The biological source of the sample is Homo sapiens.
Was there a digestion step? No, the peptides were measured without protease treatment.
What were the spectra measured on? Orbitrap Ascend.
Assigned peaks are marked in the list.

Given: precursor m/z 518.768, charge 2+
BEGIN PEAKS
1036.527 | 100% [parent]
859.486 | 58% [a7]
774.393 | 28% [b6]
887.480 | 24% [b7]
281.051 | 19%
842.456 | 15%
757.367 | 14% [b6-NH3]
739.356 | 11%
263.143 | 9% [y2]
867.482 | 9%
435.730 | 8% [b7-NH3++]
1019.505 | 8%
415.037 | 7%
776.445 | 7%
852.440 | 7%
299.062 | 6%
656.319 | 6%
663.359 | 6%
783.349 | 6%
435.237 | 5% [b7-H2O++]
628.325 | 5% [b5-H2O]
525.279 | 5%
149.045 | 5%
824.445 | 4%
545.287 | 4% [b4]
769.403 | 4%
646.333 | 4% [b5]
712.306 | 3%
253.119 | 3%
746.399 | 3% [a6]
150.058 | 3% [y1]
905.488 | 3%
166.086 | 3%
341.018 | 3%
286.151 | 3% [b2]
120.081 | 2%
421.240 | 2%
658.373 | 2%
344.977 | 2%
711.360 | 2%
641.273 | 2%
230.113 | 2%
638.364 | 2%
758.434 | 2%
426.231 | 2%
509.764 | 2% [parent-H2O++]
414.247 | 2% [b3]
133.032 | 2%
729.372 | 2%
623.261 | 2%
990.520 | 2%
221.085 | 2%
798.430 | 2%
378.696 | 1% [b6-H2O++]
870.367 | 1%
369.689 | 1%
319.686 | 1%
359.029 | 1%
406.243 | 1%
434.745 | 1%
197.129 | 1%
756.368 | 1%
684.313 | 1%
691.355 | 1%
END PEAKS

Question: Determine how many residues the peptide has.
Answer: Residue count: 8.

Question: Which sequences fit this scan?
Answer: REKMTQIM
Reliability: confident
Lower-ranked matches: n/a

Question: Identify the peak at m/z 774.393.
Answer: m/z: 774.393 | Ion: b6 | Description: the first 6 residues (REKMTQ), charge 1+